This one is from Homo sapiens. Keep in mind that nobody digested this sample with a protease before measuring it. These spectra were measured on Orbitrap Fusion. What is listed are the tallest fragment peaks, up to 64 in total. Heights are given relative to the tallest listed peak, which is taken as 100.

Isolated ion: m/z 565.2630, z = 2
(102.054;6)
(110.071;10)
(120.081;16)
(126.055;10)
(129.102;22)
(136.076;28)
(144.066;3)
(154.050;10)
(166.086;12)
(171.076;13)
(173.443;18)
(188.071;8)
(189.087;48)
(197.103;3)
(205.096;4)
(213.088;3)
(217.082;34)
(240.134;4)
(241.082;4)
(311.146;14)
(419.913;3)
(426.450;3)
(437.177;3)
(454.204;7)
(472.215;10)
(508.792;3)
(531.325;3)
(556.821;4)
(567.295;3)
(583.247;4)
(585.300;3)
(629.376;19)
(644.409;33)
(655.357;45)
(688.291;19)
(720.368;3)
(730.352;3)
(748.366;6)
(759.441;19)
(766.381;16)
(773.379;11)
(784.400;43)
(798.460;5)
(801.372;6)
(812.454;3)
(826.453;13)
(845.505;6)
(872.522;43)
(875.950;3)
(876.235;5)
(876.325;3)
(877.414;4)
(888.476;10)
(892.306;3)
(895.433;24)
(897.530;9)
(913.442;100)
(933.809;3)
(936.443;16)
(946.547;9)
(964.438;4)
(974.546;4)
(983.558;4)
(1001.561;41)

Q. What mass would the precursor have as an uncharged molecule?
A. Neutral mass = 2 × (m/z − 1.00728) = 1128.511 Da.

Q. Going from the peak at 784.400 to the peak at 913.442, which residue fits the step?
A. The gap is 129.042, which matches glutamate (E), residue mass 129.043.

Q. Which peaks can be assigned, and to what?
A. 913.442 = y7, 189.087 = a2, 655.357 = y5, 784.400 = y6, 217.082 = b2, 136.076 = Imm-Y, 895.433 = y7-H2O, 688.291 = b6, 120.081 = Imm-F, 936.443 = a8, 166.086 = y1, 773.379 = a7, 472.215 = int. EEGR, 801.372 = b7, 102.054 = Imm-E, 964.438 = b8

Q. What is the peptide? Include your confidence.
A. SEEEGRLYF
Confidence: confident
Other candidates: nothing close

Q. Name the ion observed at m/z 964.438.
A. For m/z 964.438, the assignment is b8: the first 8 residues (SEEEGRLY), charge 1+.

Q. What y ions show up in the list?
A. y1, y5, y6 and y7.